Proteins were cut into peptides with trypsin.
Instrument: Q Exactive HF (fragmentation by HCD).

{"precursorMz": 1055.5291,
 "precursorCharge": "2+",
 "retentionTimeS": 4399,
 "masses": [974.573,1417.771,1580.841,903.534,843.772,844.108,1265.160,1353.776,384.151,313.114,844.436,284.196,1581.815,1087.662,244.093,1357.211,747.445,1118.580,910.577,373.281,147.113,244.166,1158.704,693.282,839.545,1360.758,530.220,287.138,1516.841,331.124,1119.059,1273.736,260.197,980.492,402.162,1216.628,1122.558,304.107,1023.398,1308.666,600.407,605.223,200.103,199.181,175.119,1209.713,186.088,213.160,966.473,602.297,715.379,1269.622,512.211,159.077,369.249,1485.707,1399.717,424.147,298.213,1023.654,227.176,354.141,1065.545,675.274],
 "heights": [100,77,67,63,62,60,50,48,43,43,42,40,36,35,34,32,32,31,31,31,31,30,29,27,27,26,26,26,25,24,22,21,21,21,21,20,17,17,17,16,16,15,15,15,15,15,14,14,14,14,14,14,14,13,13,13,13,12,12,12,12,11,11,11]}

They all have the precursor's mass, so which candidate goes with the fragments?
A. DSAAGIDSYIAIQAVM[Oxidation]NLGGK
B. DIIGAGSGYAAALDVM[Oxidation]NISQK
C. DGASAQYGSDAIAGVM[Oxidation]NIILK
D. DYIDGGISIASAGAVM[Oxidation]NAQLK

Candidate C.

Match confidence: 0.99
Marked peaks:
  147.11 y1
  260.20 y2
  373.28 y3
  600.41 y5
  747.45 y6
  903.53 y8
  974.57 y9
  1087.66 y10
  1158.70 y11
  1273.74 y12
  1360.76 y13
  1417.77 y14
  1580.84 y15
  244.09 b3
  331.12 b4
  402.16 b5
  530.22 b6
  693.28 b7
  1023.40 b11
  910.58 y9-CH4SO
  1023.65 y10-CH4SO
  1353.78 y14-CH4SO
  1516.84 y15-CH4SO
  313.11 b4-H2O
  384.15 b5-H2O
  512.21 b6-H2O
  675.27 b7-H2O
  159.08 AS internal
  199.18 II-CO internal
  200.10 AQ internal
  227.18 II internal
  287.14 SAQ internal